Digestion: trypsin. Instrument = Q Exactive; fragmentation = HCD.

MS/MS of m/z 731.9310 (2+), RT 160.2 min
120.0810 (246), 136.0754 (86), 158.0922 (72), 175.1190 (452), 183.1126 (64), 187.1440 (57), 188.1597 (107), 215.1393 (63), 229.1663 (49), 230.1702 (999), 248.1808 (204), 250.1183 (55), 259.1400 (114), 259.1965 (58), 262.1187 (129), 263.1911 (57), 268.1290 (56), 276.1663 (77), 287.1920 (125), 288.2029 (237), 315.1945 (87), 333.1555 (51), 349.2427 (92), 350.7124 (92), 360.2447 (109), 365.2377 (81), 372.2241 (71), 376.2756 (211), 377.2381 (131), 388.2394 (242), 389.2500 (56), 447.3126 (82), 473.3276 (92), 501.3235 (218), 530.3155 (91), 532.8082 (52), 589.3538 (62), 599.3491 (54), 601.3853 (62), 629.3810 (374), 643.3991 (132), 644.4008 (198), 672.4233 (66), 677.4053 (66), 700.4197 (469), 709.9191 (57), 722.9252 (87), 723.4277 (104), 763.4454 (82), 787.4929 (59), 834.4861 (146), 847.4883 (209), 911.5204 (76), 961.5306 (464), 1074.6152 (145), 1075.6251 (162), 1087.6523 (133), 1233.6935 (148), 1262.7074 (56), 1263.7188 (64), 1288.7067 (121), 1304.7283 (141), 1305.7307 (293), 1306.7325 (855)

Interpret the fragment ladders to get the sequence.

Precursor record: m/z 731.9310 | charge 2+ | neutral mass 1461.847 Da.

y ladder, starting at 19.018 for water plus a proton, read from the C-terminus:
y1 175.1190: +156.1012 = R
y2 276.1663: +101.0473 = T
y3 389.2500: +113.0837 = L/I
y ion 763.4454: +374.1954 = an unresolved gap
y ion 834.4861: +71.0407 = A
y ion 1075.6251: +241.1390 = a gap, perhaps L/I + Q
From: last y ion; to: whole peptide (MH+); difference: 387.23 = a gap, perhaps A + S, or G + T, after taking off the terminal +229.16

The b series is read from the N-terminus and starts from a proton (1.007):
b1 287.1920: +286.1847 = G with the terminal +229.16
b2 388.2394: +101.0474 = T
b3 501.3235: +113.0841 = L/I
b4 629.3810: +128.0575 = Q
b5 700.4197: +71.0387 = A
b6 847.4883: +147.0686 = F
b7 961.5306: +114.0423 = N
b8 1074.6152: +113.0846 = L/I
Mass difference, last b ion to MH+ minus H2O: 370.23 = an unresolved gap

Record: peptide [TMT6plex]-GTLQAFNILTR, matched; mass 1461.851 Da, calculated. Caveat: nothing in these steps tells L from I.

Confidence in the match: very high, 99%
Fragment matches: immonium F 120.0810, y1-NH3+ 158.0922, y1+ 175.1190, internal-TL-CO 187.1440, internal-TL 215.1393, cleaved tag 230.1702, y2-NH3+ 259.1400, a1+ 259.1965, internal-FN 262.1187, y2+ 276.1663, b1+ 287.1920, internal-AFN 333.1555, a2+ 360.2447, y3-NH3+ 372.2241, b2+ 388.2394, y3+ 389.2500, a3+ 473.3276, b3+ 501.3235, y5-NH3+ 599.3491, a4+ 601.3853, b4+ 629.3810, a5+ 672.4233, b5+ 700.4197, p-H2O++ 722.9252, p-H2O++ isotope 723.4277, y6+ 763.4454, y7+ 834.4861, b6+ 847.4883, b7+ 961.5306, b8+ 1074.6152, y9+ 1075.6251